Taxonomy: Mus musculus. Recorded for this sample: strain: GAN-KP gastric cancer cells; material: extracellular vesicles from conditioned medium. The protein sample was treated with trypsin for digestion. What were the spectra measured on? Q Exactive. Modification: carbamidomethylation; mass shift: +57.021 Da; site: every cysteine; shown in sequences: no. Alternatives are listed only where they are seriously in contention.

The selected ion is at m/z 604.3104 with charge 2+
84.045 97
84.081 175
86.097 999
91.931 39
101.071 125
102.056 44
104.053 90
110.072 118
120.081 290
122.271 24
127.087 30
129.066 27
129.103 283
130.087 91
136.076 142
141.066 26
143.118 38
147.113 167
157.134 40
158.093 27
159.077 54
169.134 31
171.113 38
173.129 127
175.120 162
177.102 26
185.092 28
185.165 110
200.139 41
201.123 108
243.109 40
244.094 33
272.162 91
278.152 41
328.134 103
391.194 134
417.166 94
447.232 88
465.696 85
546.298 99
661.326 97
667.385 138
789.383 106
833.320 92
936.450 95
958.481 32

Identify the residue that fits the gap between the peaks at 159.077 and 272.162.
They sit 113.085 apart, and that matches leucine or isoleucine (L/I) (residue mass 113.084).

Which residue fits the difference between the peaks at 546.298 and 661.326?
They sit 115.028 apart, and that matches aspartate (D) (residue mass 115.027).

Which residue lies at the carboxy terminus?
R = arginine.

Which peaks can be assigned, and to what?
175.12 y(1) +R
447.23 y(4) +GSQ
546.30 y(5) +V
661.33 y(6) +D
789.38 y(7) +Q
936.45 y(8) +F
159.08 b(2) +TG
272.16 b(3) +L
158.09 y(1)-NH3
141.07 b(2)-H2O
143.12 int(GL-CO)
171.11 int(GL)
244.09 int(QD)
84.05 imm. Q-NH3
86.10 imm. L/I
101.07 imm. Q
120.08 imm. F

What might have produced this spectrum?
TGLFQDVGSQR [very strong]

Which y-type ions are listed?
y1, y4, y5, y6, y7 and y8.

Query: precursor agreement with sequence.
We calculate m/z 604.3069, so the error is +5.7 ppm.